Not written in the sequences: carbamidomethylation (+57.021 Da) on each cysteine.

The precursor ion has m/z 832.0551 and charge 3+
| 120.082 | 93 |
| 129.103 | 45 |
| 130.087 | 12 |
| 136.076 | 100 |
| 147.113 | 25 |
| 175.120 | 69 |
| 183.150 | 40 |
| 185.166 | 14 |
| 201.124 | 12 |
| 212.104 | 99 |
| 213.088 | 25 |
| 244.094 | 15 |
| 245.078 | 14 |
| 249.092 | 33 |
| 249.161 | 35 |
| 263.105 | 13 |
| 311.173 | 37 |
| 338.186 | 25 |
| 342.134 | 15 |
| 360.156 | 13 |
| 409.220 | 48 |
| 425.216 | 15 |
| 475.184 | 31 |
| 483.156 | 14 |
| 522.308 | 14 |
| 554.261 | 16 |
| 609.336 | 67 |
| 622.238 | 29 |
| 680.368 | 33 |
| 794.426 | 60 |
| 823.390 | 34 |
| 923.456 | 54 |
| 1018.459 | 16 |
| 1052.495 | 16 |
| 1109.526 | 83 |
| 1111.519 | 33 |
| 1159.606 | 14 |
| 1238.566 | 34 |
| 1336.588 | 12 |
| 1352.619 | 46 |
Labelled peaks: 175.120 [y1 +R], 338.186 [y2 +Y], 409.220 [y3 +A], 522.308 [y4 +I], 609.336 [y5 +S], 680.368 [y6 +A], 794.426 [y7 +N], 923.456 [y8 +E], 1052.495 [y9 +E], 1109.526 [y10 +G], 1238.566 [y11 +E], 1352.619 [y12 +N], 622.238 [b5], 823.390 [y15-17^2+], 213.088 [b2-18], 360.156 [b3-18], 475.184 [b4-18], 201.124 [int SI], 212.104 [int PN], 244.094 [int NE], 245.078 [int DE], 263.105 [int FD], 311.173 [int PNV], 425.216 [int PNVN], 554.261 [int PNVNE], 120.082 [immonium F], 136.076 [immonium Y]
Peptide call: ETFDEPIPNVNEGEENASIAYR
Confidence: 99%
Molecular formula: C107H160N28O41 | Explained intensity: 78% | Bond coverage: 13 of 21 | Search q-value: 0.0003 | Precursor neutral mass: 2493.143 Da | Stretches of unproven order: E1-E5, P6-V10

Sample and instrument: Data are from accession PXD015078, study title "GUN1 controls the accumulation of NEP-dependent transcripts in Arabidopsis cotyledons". Sample species: Arabidopsis thaliana. The sample: strain: Col-0; genotype: wild type; material: seedlings (cotyledons); treatment: none (no lincomycin); time: 6 days after sowing; extract: soluble protein fraction. Digestion: trypsin. Spectra were acquired on Q Exactive.